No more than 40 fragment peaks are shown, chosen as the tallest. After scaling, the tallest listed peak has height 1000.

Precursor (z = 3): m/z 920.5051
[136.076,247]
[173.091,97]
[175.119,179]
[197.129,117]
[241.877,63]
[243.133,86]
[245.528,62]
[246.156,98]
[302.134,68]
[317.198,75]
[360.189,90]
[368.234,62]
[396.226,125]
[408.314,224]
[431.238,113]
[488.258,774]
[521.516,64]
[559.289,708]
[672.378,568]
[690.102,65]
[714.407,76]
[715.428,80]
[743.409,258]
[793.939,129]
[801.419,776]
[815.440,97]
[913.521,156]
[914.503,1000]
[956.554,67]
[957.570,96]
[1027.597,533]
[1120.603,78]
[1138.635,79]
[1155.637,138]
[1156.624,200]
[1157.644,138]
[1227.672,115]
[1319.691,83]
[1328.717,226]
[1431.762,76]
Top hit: AGAPVYLAAVLEYLTAEILELAGNAAR
Probability correct: 0.99
Theoretical neutral mass: 2758.4905 Da; Precursor error: +1.1 ppm; Cleavages seen: 17 of 26; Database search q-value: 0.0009; Neutral mass: 2758.493 Da; Peptide ends: one end was not made by the enzyme; Order not fixed by the main ion series: A1-V5, A9-V10, L11-E12, Y13-L14, E20-A22
Fragment matches: 136.076 [imm(Y)]; 173.091 [TA internal]; 175.119 [y1]; 197.129 [PV internal]; 243.133 [LE internal]; 246.156 [y2]; 302.134 [TAE internal]; 317.198 [y3]; 396.226 [b5]; 431.238 [y4]; 488.258 [y5]; 559.289 [b6]; 672.378 [b7]; 743.409 [b8]; 793.939 [y15-H2O++]; 801.419 [y8]; 913.521 [b10]; 914.503 [y9]; 1027.597 [y10]; 1138.635 [y11-H2O]; 1155.637 [b12]; 1156.624 [y11]; 1227.672 [y12]; 1328.717 [y13]; 1431.762 [b14]

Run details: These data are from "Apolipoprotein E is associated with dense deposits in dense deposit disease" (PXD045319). Taxonomy: Homo sapiens. Experimental condition: material: laser-microdissected glomeruli (FFPE kidney biopsy). Protein cleavage by trypsin.